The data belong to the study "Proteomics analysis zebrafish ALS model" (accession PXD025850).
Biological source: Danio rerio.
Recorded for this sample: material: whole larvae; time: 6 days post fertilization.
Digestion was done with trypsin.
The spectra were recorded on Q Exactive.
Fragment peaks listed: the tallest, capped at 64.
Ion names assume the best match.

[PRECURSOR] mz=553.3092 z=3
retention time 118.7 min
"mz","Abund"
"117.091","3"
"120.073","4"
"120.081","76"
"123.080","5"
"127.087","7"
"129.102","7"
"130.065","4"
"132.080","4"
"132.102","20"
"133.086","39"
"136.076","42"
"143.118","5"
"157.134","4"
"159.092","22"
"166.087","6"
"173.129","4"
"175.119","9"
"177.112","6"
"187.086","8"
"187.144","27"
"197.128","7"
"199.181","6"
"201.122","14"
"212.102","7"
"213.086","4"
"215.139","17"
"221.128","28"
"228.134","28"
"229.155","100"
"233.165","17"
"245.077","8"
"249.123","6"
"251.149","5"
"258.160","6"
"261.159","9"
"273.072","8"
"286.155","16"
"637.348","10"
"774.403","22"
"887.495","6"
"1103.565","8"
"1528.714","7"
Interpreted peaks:
* 175.119 = y1 +R
* 637.348 = y5
* 774.403 = y6 +H
* 887.495 = y7 +L
* 1103.565 = y9 +SE
* 228.134 = b3 +GGL
* 120.081 = immonium F
First choice: GGLLTLSELHAFMLR [0.90]
Modifications: none | Calculated monoisotopic mass: 1656.9021 Da | Precursor error: +2.2 ppm | Intensity explained: 25% | Source protein: Hbae3 protein (hbae3, Q7ZYZ4) | Protein's organism: Danio rerio | Precursor neutral mass: 1656.906 Da | Order not shown by the fragments: G1-L3, L4-L6, S7-E8, A11-L14